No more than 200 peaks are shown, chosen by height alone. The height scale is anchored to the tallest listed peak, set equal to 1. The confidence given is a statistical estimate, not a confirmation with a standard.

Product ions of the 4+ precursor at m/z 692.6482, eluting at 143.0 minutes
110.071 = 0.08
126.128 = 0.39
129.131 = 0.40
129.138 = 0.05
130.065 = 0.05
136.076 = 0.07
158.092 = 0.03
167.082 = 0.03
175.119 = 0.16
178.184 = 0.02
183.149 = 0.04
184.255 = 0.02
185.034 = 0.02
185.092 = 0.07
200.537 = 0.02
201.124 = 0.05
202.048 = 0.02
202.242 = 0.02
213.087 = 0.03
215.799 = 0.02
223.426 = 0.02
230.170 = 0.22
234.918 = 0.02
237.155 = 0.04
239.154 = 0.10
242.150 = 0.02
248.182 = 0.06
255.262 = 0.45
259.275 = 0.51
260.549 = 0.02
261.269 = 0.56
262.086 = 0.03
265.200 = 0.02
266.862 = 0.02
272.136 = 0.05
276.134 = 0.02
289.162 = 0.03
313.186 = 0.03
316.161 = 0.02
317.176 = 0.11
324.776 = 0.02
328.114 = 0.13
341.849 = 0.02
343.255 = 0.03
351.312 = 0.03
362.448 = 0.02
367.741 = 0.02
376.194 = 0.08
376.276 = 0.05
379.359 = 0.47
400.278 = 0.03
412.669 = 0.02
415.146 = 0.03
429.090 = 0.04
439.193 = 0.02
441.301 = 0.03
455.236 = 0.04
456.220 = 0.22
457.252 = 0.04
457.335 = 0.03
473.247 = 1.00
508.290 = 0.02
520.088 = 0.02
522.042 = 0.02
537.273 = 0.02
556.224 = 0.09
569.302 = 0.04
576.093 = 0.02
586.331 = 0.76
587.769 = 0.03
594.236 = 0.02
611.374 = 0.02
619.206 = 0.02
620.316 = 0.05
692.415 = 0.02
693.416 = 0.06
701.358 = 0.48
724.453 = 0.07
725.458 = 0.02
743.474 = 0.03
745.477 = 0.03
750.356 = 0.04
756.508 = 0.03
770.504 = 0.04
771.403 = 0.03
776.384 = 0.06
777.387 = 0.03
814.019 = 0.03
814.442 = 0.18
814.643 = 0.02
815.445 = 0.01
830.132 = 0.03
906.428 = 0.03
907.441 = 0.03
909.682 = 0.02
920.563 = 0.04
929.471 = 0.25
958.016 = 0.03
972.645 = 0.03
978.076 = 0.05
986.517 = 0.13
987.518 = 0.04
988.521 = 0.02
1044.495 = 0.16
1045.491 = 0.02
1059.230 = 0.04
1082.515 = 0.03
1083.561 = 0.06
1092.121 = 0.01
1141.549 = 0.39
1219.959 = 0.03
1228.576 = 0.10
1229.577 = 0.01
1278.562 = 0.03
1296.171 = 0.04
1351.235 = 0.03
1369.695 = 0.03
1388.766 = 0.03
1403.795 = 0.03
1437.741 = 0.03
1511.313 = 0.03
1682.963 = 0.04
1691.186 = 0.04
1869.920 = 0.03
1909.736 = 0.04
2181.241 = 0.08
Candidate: (+229.16)-IREIITK(+229.16)NLSPDDIDIPSNR
Match confidence: 99%
Mods: a TMT 6/10/11-plex tag on the N-terminus and a TMT 6/10/11-plex tag on K7 | Molecular formula: C115[13C]8H209N31[15N]2O38 | Error: -0.3 ppm | Explained intensity: 54% | Cleavages seen: 12 of 19 | Protein match: Rootletin (MGAL_10B030738, A0A8B6DTX0) | Protein positions: 76-95 | Observed mass: 2766.564 Da | Stretches of unproven order: R2-L9
What each peak is: 175.12 y1, 289.16 y2, 376.19 y3, 473.25 y4, 586.33 y5, 701.36 y6, 814.44 y7, 929.47 y8, 1044.50 y9, 1141.55 y10, 1228.58 y11, 343.26 b1, 770.50 b9++, 814.02 b10++, 158.09 y1-NH3, 272.14 y2-NH3, 455.24 y4-H2O, 456.22 y4-NH3, 569.30 y5-NH3, 611.37 b3-NH3, 724.45 b4-NH3, 167.08 int. SP-H2O, 185.09 int. SP, 201.12 int. LS, 213.09 int. PD, 328.11 int. PDD, 415.15 int. SPDD, 556.22 int. PDDID, 230.17 intact tag, 126.13 tag reporter, 129.13 tag reporter, 129.14 tag reporter, 725.46 b4-NH3 isotope, 815.45 y7 isotope, 1045.49 y9 isotope, 1229.58 y11 isotope

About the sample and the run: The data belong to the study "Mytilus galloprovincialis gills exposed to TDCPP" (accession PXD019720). Sampled organism(s): Mytilus galloprovincialis. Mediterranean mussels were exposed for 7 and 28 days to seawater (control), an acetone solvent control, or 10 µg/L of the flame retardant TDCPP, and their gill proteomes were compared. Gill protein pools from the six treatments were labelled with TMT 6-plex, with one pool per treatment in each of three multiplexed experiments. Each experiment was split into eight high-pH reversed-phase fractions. Conditions of this sample: run type: fraction series; material: gills; mixed conditions: control, solvent control (acetone) and TDCPP 10 µg/L at 7 and 28 days; extract: high pH reversed-phase peptide fraction; fraction: fraction 6. Proteins were digested with trypsin. The mass spectrometer used for acquisition was LTQ Orbitrap Elite.